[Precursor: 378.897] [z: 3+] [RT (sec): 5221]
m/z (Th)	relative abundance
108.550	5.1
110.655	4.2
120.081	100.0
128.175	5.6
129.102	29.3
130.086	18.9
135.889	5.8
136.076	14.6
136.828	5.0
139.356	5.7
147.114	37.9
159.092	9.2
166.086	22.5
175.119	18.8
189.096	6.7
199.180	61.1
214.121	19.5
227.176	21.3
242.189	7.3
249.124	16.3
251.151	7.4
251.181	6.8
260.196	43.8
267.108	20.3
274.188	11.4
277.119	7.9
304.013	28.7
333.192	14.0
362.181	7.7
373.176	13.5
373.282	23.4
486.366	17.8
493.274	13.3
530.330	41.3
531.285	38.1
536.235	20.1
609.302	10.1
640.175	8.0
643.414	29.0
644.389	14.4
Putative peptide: DKEYLLILK (99%)
Calculated monoisotopic mass: 1133.6696 Da
Source protein: Divalent cation tolerance protein (cutA, A0AAI8MPX1)
Protein positions: 53-61
Order not shown by the fragments: D1-E3
Assigned peaks: 260.196 (y2); 147.114 (y1); 129.102 (y1-H2O); 373.282 (y3); 536.235 (b4); 130.086 (y1-NH3); 486.366 (y4); 136.076 (immonium Y); 373.176 (b3); 242.189 (y2-H2O)

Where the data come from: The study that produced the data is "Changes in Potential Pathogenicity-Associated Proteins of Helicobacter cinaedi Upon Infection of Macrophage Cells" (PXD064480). Organism: Helicobacter cinaedi CCUG 18818 = ATCC BAA-847. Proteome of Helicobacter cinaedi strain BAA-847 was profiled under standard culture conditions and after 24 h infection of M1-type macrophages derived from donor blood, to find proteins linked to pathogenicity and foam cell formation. Experimental condition: strain: ATCC BAA-847. Proteolytic enzyme: trypsin. MS used: Q Exactive HF.